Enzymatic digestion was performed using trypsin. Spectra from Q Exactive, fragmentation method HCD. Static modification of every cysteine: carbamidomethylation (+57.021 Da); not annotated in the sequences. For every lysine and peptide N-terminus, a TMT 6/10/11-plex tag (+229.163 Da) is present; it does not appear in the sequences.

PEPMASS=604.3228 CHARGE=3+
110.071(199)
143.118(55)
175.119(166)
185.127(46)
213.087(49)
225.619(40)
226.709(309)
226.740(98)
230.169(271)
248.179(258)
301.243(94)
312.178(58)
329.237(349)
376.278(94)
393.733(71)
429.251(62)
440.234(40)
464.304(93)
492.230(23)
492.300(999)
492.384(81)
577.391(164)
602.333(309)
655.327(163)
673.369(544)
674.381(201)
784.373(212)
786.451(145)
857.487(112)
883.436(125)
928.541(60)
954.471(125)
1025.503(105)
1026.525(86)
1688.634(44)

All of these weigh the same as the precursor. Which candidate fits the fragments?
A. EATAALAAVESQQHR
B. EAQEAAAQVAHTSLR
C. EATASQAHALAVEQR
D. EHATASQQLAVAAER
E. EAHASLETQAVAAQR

Answer: A (EATAALAAVESQQHR). Number of matched b and y ions: 13 for A, 1 for B, 5 for C, 4 for D and 1 for E.

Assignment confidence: 99%
Matched peaks:
175.119	y1
312.178	y2
440.234	y3
655.327	y5
784.373	y6
883.436	y7
954.471	y8
1025.503	y9
602.333	b4
673.369	b5
786.451	b6
857.487	b7
928.541	b8
185.127	internal AL
110.071	immonium H
230.169	cleaved tag
674.381	b5 isotope